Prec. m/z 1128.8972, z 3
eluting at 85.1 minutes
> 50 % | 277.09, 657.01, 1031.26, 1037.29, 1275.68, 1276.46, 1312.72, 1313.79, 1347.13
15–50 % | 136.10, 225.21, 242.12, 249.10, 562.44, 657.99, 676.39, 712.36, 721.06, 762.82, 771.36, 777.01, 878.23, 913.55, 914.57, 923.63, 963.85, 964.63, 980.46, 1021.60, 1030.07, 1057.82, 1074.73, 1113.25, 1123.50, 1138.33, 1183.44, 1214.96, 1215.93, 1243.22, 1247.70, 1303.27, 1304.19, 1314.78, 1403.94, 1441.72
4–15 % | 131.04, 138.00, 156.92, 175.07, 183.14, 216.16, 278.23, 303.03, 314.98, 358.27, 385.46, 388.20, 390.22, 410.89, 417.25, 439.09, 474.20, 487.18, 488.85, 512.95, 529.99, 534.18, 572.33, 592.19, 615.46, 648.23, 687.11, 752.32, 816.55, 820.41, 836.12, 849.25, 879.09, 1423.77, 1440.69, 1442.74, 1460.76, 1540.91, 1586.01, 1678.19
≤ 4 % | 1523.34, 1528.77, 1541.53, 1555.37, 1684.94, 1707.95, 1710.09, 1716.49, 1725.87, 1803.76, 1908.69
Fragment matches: 175.07: y1; 303.03: y2; 390.22: y3; 1031.26: y9; 1312.72: y12; 657.01: y12(2+); 1440.69: y13; 721.06: y13(2+); 878.23: y16(2+); 913.55: y17(2+); 1303.27: y24(2+); 1347.13: y25(2+); 1403.94: y26(2+); 1460.76: y27(2+); 1074.73: y30(3+); 277.09: b2; 923.63: b17(2+); 1441.72: b27(2+); 156.92: y1-18; 1423.77: y13-17; 676.39: b6-17; 849.25: b8-18; 914.57: b17-18(2+); 249.10: a2; 752.32: a7; 963.85: y18(2+) or b18-18(2+); 1037.29: b19(2+) or y29(3+); 136.10: imm(Y); 1313.79: y12 13C
Candidates: {"YLMGNNSSEDSFLTANTVQPLAETGLQLSKR": 0.99}
Modifications: none; Formula: C145H234N40O51S; Source protein: Acyl-CoA dehydrogenase family member 11 (Acad11, Q80XL6); Protein positions: 326-356

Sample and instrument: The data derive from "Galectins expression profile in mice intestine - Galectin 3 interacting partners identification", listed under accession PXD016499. The origin of the sample is Mus musculus. Sample conditions: strain: C57BL/6; material: jejunum enterocytes. Peptides were produced with trypsin as the protease. Fragmentation mode: HCD. Fragment masses are of low resolution, good to about 0.5 m/z.